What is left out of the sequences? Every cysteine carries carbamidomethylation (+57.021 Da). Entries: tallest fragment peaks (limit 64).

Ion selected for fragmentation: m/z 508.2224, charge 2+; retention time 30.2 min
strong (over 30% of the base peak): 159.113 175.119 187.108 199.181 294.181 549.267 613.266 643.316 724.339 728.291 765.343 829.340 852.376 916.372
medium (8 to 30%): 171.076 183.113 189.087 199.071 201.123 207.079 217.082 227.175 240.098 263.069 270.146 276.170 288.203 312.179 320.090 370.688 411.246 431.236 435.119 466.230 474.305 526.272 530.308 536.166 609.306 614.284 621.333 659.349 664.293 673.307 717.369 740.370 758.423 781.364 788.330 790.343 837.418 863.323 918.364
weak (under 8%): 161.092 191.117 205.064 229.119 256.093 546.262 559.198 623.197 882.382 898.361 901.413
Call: VSTDM(ox)GDFK 99%
Calculated mass: 1014.4328 Da | Bonds covered: 6 of 8 | Precursor neutral mass: 1014.430 Da | Residues the ladder does not order: G6-D7, F8-K9
Explained peaks: 159.113 [a2], 187.108 [b2], 270.146 [b3-H2O], 276.170 [y2-H2O], 294.181 [y2], 320.090 [int(DM(ox)G)], 435.119 [int(DM(ox)GD)], 466.230 [y4], 549.267 [y5-CH4SO], 613.266 [y5], 664.293 [y6-CH4SO], 728.291 [y6], 765.343 [y7-CH4SO], 829.340 [y7], 852.376 [y8-CH4SO], 898.361 [y8-H2O], 916.372 [y8]

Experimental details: The proteins were cleaved with trypsin. Precursors were fragmented using HCD; instrument: Q Exactive.